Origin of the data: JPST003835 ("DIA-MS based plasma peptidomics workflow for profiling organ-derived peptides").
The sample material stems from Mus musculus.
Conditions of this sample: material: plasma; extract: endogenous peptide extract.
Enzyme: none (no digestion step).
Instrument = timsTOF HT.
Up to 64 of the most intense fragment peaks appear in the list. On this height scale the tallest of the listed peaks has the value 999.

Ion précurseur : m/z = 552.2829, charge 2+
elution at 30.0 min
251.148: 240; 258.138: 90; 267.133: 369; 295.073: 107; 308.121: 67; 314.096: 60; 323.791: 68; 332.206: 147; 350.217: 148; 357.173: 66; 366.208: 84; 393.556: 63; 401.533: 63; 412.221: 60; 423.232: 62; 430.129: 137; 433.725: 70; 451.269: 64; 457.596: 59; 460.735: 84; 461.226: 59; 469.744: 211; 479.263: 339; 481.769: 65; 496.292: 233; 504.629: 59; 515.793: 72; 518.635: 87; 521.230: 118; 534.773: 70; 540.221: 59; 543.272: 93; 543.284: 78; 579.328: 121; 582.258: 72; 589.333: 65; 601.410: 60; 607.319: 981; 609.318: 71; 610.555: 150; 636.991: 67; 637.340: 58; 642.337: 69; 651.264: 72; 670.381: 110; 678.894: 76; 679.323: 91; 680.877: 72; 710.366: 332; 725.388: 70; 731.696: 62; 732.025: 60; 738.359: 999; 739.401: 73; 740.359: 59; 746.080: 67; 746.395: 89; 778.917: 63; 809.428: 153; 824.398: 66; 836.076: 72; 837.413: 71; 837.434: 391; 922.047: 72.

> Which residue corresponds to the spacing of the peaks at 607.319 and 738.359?
Between the peaks lies a gap of 131.040, matching methionine (M), for which the residue mass is 131.040.

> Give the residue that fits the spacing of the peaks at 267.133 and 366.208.
The observed gap, 99.075, agrees with the residue mass of valine (V), 99.068.

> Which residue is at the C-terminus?
F (phenylalanine).

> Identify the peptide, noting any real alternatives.
HIVEQMVTF, probability 0.99

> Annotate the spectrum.
- 267.133: y2 +TF
- 366.208: y3 +V
- 251.148: b2 +HI
- 350.217: b3 +V
- 479.263: b4 +E
- 607.319: b5 +Q
- 738.359: b6 +M
- 837.434: b7 +V
- 469.744: b8++ +T
- 332.206: b3-H2O
- 460.735: b8-H2O++
- 461.226: b8-NH3++
- 451.269: a4
- 579.328: a5
- 710.366: a6
- 809.428: a7
- 543.272: precursor-H2O++

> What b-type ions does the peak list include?
b2, b3, b4, b5, b6, b7 and b8.

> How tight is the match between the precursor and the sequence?
The m/z should be 552.2813 in theory, so the error is +2.8 ppm.

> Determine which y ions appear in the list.
y2 and y3.

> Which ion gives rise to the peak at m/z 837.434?
m/z 837.434: b7, the first 7 residues (HIVEQMV), charge 1+.